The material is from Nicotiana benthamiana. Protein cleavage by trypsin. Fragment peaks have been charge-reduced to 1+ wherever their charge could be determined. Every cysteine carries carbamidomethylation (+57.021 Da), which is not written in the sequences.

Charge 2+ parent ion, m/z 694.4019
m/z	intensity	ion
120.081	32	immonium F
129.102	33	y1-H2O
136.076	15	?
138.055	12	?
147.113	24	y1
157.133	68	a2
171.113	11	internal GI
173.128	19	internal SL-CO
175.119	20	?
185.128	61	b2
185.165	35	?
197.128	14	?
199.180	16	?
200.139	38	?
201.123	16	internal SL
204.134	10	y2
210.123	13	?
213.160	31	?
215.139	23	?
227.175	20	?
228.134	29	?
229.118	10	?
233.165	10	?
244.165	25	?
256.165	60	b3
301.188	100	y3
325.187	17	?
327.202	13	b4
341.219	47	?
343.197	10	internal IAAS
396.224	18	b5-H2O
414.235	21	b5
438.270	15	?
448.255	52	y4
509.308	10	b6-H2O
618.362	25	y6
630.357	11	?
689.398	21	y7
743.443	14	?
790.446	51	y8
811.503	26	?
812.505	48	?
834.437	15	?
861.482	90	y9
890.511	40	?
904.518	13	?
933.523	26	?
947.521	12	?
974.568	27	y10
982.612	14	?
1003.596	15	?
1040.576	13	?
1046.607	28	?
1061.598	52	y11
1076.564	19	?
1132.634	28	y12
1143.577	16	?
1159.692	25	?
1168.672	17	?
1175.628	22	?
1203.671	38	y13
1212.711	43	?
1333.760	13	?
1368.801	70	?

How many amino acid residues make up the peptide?
15 amino acid residues.

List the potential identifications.
AIAASLATAGIFPGK
Estimated confidence: secure
Other contenders: nothing close

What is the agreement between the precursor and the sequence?
Theory gives m/z 694.4008; the error is then +1.5 ppm.

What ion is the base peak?
m/z 301.188 is identified as y3, representing the last 3 residues (PGK), charge 1+.